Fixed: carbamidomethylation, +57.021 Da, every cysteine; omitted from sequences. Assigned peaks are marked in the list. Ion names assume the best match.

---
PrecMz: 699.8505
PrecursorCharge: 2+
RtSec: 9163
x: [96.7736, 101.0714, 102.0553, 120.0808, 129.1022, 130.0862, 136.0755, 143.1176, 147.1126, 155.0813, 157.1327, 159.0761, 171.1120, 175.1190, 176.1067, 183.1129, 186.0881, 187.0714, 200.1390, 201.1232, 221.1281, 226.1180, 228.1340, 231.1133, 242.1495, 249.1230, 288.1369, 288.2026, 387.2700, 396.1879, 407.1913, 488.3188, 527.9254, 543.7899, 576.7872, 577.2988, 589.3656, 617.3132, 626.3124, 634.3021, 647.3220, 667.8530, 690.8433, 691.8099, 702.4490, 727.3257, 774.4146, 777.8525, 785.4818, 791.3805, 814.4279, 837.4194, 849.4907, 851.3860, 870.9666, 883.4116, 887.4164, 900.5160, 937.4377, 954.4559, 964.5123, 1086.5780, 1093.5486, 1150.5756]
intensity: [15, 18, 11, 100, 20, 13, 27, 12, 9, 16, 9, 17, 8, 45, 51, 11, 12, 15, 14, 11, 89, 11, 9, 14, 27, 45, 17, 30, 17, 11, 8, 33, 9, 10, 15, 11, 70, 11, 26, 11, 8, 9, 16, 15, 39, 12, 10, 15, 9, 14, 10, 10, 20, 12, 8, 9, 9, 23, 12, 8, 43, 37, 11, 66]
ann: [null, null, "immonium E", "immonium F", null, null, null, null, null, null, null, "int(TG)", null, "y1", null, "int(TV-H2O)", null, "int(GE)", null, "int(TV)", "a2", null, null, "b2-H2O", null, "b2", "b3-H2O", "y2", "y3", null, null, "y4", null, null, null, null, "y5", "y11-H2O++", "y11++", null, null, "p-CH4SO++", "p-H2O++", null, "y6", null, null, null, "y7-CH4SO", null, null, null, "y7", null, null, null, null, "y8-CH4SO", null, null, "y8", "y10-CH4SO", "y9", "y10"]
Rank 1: FTGEDM[Oxidation]LTTVLR (99%)
Molecular formula: C60H99N15O21S
Calculated mass: 1397.6861 Da
Precursor error: +0.3 ppm
Specificity: one end was not made by the enzyme

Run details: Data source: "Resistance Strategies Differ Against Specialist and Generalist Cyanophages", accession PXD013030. Conditions of this sample: organism: Synechococcus; treatment: cyanophage infection. Peptides were generated by digestion with trypsin. Fragmentation: HCD; instrument: Q Exactive.